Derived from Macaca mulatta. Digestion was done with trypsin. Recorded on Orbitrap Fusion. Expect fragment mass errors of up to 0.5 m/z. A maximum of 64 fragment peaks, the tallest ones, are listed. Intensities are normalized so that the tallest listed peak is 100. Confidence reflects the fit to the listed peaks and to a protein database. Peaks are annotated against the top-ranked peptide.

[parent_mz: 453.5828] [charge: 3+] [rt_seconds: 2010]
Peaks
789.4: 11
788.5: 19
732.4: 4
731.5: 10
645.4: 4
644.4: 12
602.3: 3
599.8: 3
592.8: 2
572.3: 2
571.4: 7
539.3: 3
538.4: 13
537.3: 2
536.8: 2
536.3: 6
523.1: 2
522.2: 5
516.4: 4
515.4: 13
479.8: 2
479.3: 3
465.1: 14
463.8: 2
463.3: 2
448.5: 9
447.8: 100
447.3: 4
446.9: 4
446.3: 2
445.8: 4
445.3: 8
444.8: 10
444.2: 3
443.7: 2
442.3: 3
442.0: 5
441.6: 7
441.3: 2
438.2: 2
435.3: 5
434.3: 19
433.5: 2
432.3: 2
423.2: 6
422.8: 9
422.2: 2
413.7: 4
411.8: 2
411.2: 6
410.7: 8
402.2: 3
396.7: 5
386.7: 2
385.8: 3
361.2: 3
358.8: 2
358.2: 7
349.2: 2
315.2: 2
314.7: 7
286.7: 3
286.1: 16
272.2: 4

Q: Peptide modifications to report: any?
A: Affirmative: a TMTpro tag on the N-terminus.

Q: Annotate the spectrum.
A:
- 286.1: b2++
- 402.2: y3
- 422.8: b5++
- 434.3: b1
- 435.3: b1 isotope
- 447.8: prec-H2O+++
- 463.3: y8++
- 479.3: b6++
- 515.4: y4
- 516.4: y4 isotope
- 536.3: b7++
- 571.4: b2
- 572.3: b2 isotope
- 644.4: y5
- 645.4: y5 isotope
- 731.5: y6
- 732.4: y6 isotope
- 788.5: y7
- 789.4: y7 isotope

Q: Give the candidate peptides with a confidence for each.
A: [TMTpro]-EHGSELNLR (99%)

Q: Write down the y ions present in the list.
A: y3, y4, y5, y6, y7 and y8.